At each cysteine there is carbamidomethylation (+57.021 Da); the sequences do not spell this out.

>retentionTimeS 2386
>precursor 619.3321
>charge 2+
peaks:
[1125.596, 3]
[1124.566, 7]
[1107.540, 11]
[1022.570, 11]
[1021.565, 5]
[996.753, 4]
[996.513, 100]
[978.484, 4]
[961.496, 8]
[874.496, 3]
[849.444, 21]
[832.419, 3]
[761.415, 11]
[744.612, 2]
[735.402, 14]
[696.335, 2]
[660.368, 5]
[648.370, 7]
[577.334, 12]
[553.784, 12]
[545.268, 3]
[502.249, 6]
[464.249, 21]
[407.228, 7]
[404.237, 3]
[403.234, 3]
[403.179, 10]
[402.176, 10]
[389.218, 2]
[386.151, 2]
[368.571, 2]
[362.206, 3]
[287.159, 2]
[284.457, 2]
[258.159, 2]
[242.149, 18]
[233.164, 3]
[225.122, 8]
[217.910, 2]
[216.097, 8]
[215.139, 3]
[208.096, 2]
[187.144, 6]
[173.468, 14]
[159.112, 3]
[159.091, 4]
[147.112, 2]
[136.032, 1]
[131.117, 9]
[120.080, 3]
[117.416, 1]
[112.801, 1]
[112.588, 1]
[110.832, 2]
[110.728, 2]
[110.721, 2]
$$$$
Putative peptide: IQFNSALGPYK [0.99]
PTMs: none
Theoretical neutral mass: 1236.6503 Da
Precursor mass error: -0.5 ppm
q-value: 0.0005
Source protein: Glutamate dehydrogenase (gdh1, B6K3S5)
Location: 70-80
Protein's organism: Schizosaccharomyces japonicus
Neutral mass: 1236.650 Da
Order taken from the database: P9-Y10
Fragment matches:
| m/z | ion |
|---|---|
| 120.080 | imm F |
| 147.112 | y1 |
| 225.122 | b2-NH3 |
| 242.149 | b2 |
| 389.218 | b3 |
| 407.228 | y3 |
| 464.249 | y4 |
| 553.784 | y10-H2O++ |
| 577.334 | y5 |
| 648.370 | y6 |
| 735.402 | y7 |
| 832.419 | y8-NH3 |
| 849.444 | y8 |
| 996.513 | y9 |
| 1107.540 | y10-NH3 |
| 1124.566 | y10 |

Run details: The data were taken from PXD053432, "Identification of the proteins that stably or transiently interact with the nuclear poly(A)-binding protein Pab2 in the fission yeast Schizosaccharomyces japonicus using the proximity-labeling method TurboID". The sample derives from Schizosaccharomyces japonicus. Recorded for this sample: material: vegetative cells; genotype: parental strain (untagged); treatment: no bait (parental control); extract: streptavidin enrichment of biotinylated proteins. The proteins underwent trypsin digestion. Mass spectrometer Orbitrap Fusion, fragmentation HCD.